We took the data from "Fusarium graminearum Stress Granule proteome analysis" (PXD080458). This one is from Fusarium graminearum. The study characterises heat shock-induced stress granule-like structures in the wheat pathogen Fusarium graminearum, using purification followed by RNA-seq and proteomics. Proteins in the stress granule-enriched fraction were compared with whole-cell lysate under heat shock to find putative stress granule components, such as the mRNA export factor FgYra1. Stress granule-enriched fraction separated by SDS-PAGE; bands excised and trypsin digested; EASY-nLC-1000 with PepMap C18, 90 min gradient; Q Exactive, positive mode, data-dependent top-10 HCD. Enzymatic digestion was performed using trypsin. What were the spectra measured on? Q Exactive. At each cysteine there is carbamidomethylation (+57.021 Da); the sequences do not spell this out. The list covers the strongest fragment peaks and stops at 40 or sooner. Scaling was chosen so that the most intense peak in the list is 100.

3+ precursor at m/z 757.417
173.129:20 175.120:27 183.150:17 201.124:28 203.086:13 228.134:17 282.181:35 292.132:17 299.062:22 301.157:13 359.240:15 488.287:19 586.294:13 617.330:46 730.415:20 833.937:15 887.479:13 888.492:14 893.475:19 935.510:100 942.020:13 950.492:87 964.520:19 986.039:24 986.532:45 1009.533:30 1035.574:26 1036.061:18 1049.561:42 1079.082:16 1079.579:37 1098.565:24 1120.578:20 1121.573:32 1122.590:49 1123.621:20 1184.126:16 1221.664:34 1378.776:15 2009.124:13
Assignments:
- y1+, 175.120
- y3+, 359.240
- y4+, 488.287
- y5+, 617.330
- y6+, 730.415
- y7+, 893.475
- y8+, 950.492
- y9+, 1049.561
- y16++, 935.510
- y17++, 986.039
- y18++, 1035.574
- y19++, 1079.082
- b2+, 201.124
- b9+, 1009.533
- b11+, 1221.664
- b3-H2O+, 282.181
- a2+, 173.129
- y17++ isotope, 986.532
- y19++ isotope, 1079.579
ID: LSVTPPREELVVGYLEEIAR, almost certain, 99%
Chemical formula: C102H168N26O32
Monoisotopic mass: 2269.2318 Da
Explained intensity: 63%
Cleavages seen: 13 of 19
Organism: Gibberella zeae
Order not fixed by the main ion series: P5-E9, L10-V11, I18-A19